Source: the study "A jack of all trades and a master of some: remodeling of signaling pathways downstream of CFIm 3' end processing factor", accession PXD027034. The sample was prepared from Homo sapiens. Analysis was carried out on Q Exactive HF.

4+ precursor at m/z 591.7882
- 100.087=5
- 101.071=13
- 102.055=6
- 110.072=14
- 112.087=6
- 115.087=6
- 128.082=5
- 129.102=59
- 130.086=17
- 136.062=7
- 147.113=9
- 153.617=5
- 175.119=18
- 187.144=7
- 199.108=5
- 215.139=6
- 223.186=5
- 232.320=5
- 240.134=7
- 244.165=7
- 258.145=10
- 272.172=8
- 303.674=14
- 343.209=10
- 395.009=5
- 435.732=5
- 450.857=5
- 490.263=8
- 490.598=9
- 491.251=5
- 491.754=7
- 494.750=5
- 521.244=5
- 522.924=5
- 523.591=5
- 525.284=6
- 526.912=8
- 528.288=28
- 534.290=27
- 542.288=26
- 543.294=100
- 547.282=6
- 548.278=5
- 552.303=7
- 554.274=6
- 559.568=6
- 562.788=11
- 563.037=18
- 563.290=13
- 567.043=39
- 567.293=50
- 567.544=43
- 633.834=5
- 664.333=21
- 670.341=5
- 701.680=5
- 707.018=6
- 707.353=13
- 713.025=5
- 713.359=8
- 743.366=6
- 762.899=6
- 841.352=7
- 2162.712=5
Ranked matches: none found
Observed mass: 2363.124 Da